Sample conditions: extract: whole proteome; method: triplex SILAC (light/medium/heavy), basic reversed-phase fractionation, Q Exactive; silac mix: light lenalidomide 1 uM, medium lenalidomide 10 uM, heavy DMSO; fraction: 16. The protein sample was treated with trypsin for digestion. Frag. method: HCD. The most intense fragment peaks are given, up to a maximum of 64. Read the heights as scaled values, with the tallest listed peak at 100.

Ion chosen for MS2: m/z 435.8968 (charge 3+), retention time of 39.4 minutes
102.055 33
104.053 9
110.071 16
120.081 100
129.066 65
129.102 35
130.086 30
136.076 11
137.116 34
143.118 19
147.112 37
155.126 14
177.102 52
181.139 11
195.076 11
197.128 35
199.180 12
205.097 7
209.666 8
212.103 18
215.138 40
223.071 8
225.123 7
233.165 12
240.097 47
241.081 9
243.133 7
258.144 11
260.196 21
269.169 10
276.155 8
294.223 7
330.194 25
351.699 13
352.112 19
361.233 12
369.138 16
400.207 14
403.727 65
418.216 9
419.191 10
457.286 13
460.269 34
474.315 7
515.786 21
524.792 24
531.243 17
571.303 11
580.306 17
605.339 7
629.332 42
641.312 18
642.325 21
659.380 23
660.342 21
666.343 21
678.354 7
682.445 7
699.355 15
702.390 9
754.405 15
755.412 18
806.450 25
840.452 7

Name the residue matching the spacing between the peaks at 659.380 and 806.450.
The step is 147.070; phenylalanine (F) has residue mass 147.068 and matches it.

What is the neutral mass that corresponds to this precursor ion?
The value is 1304.669 Da, the product of (m/z − 1.00728) and 3.

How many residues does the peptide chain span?
10 residues long.

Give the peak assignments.
147.112 y1, 276.155 y2, 659.380 y5, 330.194 y5²⁺, 806.450 y6, 403.727 y6²⁺, 460.269 y7²⁺, 524.792 y8²⁺, 129.102 y1-H2O, 130.086 y1-NH3, 258.144 y2-H2O, 515.786 y8-H2O²⁺, 580.306 y9-NH3²⁺, 240.097 b2-H2O, 241.081 b2-NH3, 369.138 b3-H2O, 102.055 a1, 418.216 internal FNR, 120.081 Imm-F

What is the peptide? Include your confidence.
EQELFNRIEK
Estimated probability: 0.99

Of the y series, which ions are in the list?
y1, y2, y5, y6, y7 and y8.

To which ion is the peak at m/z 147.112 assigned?
m/z 147.112 is identified as y1, representing the last residue (K), charge 1+.